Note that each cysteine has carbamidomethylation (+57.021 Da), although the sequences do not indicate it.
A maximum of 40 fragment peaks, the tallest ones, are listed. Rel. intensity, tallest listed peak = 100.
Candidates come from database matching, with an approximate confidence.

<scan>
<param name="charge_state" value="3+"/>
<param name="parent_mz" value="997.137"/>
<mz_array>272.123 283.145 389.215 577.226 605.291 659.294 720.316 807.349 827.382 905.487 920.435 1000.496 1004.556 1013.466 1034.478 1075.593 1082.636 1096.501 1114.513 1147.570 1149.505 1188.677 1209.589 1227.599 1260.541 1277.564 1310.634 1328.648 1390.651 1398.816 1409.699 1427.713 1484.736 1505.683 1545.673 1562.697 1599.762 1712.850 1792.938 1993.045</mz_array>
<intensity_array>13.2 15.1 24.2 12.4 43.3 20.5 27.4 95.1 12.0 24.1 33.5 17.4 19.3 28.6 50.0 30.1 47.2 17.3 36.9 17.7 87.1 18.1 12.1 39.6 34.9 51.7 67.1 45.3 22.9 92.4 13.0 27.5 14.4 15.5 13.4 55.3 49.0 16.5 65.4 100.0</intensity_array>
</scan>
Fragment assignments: 272.123: int(VGD), 283.145: a2, 389.215: y3, 605.291: y5, 659.294: b6, 720.316: y6, 807.349: y7, 827.382: b8, 920.435: y8, 1013.466: b9, 1034.478: y9, 1096.501: b10-H2O, 1114.513: b10, 1149.505: y10, 1209.589: b11-H2O, 1227.599: b11, 1260.541: y11-NH3, 1277.564: y11, 1310.634: b12-H2O, 1328.648: b12, 1390.651: y12, 1409.699: b13-H2O, 1427.713: b13, 1484.736: b14, 1505.683: y13, 1545.673: y14-NH3, 1562.697: y14, 1599.762: b15, 1712.850: b16
Proposed sequence: YFGGPHPAWTLTVGDLQDNLSDTDVDR - 99%
PTMs: none
Share of listed intensity explained: 69%
Cleavages seen: 17 of 26
Protein's organism: Streptomyces rimosus

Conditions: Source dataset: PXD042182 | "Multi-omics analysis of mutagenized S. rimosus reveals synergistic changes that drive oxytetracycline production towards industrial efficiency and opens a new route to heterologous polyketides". Species: Streptomyces rimosus subsp. rimosus. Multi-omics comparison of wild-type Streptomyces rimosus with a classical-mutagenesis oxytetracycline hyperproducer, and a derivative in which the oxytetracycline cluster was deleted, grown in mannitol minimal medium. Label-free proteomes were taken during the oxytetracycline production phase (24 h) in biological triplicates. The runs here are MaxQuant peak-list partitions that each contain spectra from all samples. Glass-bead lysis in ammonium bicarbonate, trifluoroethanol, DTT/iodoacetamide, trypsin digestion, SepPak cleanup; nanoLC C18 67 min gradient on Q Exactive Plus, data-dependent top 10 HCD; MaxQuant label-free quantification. Conditions of this sample: material: cells. Proteolysis was carried out with trypsin. The software merged each recognised isotope cluster into one peak at charge 1.